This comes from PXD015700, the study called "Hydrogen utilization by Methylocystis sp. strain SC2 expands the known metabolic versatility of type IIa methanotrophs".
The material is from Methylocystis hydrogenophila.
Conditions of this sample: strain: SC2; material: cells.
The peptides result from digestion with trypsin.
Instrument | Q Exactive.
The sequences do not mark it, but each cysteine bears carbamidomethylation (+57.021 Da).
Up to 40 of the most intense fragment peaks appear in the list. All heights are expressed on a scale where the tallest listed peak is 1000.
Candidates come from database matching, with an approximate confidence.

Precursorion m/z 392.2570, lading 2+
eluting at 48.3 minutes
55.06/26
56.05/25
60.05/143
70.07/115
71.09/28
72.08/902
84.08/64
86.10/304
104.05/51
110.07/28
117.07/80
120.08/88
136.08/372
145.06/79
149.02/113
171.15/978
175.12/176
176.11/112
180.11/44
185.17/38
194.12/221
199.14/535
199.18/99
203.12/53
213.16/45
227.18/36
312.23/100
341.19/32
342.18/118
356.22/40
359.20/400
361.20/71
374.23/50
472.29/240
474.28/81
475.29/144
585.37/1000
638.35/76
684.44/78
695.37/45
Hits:
  VVLLPSR (firm)
PTMs: none | Chemical formula: C36H66N10O9 | Theoretical neutral mass: 782.5014 Da | Intensity explained: 74% | Neutral mass: 782.499 Da
Assignments: y5 at 585.37, a2 at 171.15, imm V at 72.08, b2 at 199.14, y3 at 359.20, imm L/I at 86.10, y4 at 472.29, y1 at 175.12, imm S at 60.05, y3-NH3 at 342.18, imm P at 70.07, b3 at 312.23, int. LL-CO at 199.18, y6 at 684.44, int. VL at 213.16, int. VL-CO at 185.17, int. LL at 227.18, y3-H2O at 341.19